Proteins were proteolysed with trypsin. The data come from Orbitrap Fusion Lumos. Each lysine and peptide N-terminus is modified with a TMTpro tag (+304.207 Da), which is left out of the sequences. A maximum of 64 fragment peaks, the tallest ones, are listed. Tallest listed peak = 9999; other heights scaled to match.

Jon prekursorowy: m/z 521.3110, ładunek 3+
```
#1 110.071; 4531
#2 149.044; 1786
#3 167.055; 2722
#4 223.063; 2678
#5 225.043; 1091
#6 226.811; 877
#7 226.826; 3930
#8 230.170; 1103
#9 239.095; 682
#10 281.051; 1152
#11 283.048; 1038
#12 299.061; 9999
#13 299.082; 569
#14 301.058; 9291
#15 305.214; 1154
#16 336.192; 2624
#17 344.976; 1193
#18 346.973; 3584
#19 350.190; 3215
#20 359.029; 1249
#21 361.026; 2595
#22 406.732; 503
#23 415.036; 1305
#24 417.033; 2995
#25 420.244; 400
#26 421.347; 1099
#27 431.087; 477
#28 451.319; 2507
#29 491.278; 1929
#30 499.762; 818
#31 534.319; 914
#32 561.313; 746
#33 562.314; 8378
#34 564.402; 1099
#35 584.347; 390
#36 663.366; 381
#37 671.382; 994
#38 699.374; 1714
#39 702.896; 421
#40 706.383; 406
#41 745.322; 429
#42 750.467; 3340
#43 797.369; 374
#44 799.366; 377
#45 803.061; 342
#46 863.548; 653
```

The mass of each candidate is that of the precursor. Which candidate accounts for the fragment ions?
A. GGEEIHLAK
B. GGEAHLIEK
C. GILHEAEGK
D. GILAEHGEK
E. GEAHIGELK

E - GEAHIGELK. Matched b and y ions by option: 1 for A, 1 for B, 1 for C, 1 for D and 10 for E.

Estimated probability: 0.99
Assigned peaks:
ion	m/z
b3	562.314
imm(H)	110.071
y4	750.467
b4^2	350.190
y1	451.319
b2	491.278
b4	699.374
cleaved tag	305.214
y2	564.402
a4	671.382
a3	534.319
b7^2	499.762
y5	863.548
b5^2	406.732